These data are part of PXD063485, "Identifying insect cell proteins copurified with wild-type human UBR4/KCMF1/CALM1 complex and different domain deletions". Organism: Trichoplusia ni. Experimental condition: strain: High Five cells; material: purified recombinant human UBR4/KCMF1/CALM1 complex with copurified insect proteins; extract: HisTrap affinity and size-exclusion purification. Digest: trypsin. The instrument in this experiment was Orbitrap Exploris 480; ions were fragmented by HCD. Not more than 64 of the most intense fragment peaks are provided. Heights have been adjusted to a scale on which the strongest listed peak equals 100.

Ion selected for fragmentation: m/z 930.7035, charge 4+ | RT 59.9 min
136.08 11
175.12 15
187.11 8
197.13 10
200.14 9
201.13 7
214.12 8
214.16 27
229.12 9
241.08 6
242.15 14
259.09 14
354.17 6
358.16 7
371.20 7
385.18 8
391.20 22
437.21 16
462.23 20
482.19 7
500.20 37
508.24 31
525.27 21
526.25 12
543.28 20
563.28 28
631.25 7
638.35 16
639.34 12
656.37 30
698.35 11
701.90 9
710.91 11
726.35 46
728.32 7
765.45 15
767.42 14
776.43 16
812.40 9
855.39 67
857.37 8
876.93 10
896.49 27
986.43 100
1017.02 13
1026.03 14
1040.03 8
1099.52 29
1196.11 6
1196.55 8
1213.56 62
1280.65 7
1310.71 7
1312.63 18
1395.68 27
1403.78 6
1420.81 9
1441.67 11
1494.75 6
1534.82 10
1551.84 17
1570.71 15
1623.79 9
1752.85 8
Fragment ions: 136.08 immonium Y, 175.12 y1, 201.13 internal VE-CO, 214.12 internal VN, 214.16 a2, 229.12 internal VE, 241.08 internal EE-H2O, 242.15 b2, 259.09 internal EE, 354.17 b3-NH3, 358.16 internal VEE, 371.20 b3, 385.18 internal PTGE, 391.20 y3, 462.23 y4, 500.20 internal PTGED, 525.27 b5-H2O, 526.25 b5-NH3, 543.28 b5, 563.28 y5, 638.35 b6-H2O, 639.34 b6-NH3, 656.37 b6, 701.90 b13-H2O^2+, 710.91 b13^2+, 726.35 y6, 767.42 b14-H2O^2+, 776.43 b14^2+, 855.39 y7, 986.43 y8, 1017.02 b19-H2O^2+, 1026.03 b19^2+, 1099.52 y9, 1213.56 y10, 1312.63 y11, 1403.78 b13-NH3, 1420.81 b13, 1441.67 y12, 1534.82 b14-NH3, 1551.84 b14, 1570.71 y13
Peptide call: QIETALPPRPAFVMPTGEDVEEVNLMEYTASER
How sure: 0.99
PTMs: none | Molecular formula: C162H255N41O55S2 | Monoisotopic mass: 3718.7859 Da | Bonds covered: 19 of 32 | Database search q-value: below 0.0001 | Protein: DnaJ homolog subfamily A member 2-like (LOC113501015, A0A7E5WAV9) | Residues the ladder does not order: Q1-I2, T4-A5, P7-V13, P15-D19, S31-E32